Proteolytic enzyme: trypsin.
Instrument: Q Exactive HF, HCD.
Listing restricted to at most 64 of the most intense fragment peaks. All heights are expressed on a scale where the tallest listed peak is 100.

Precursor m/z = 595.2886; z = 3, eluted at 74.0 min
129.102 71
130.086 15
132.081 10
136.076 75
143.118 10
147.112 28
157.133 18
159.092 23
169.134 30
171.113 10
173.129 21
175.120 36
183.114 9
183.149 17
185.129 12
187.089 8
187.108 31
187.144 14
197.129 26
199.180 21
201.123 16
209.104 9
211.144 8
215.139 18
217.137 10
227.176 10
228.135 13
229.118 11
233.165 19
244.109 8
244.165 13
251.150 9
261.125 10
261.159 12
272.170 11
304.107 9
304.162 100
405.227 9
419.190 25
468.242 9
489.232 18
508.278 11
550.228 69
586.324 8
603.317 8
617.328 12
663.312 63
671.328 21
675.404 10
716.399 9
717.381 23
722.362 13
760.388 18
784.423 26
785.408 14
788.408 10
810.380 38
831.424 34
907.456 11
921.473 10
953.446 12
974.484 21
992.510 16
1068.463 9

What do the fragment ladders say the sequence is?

The precursor ion at m/z 595.2886 carries charge 3+, so its neutral mass is 1782.844 Da.

With water plus a proton (19.018) as the starting point, the y ladder from the C-terminus reads:
y1 175.120: +156.102 = R
y2 304.162: +129.042 = E
y3 419.190: +115.028 = D
y4 550.228: +131.038 = M
y5 663.312: +113.084 = L/I
y6 810.380: +147.068 = F
y7 953.446: +143.066 = E(+14.02)
y8 1068.463: +115.017 = D
Step from the last y ion to MH+: 715.39 = a stretch that the mass alone does not identify

b series (read from the N-terminus; start 1.007, a proton):
b ion 603.317: +602.310 = a stretch that the mass alone does not identify
b ion 716.399: +113.082 = L/I
b ion 831.424: +115.025 = D
b ion 974.484: +143.060 = E(+14.02)

These steps get as far as <602.310>LDE[Methyl]FLMDER, leaving the gaps open. Mass does not tell L from I, so L stands for either.

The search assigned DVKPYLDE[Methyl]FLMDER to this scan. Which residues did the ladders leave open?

602.310 = DVKPY (calculated 602.306)
Peptide mass: 1782.850 Da (calculated).

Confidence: 0.90
Fragment annotation:
mz,ion
136.08,imm(Y)
175.12,y1+
187.11,a2+
201.12,int. LD-CO
229.12,int. LD
233.17,int. FL-CO
261.13,int. PY
261.16,int. FL
304.16,y2+
419.19,y3+
489.23,int. PYLD
550.23,y4+
603.32,b5+
663.31,y5+
716.40,b6+
810.38,y6+
831.42,b7+
953.45,y7+
974.48,b8+
1068.46,y8+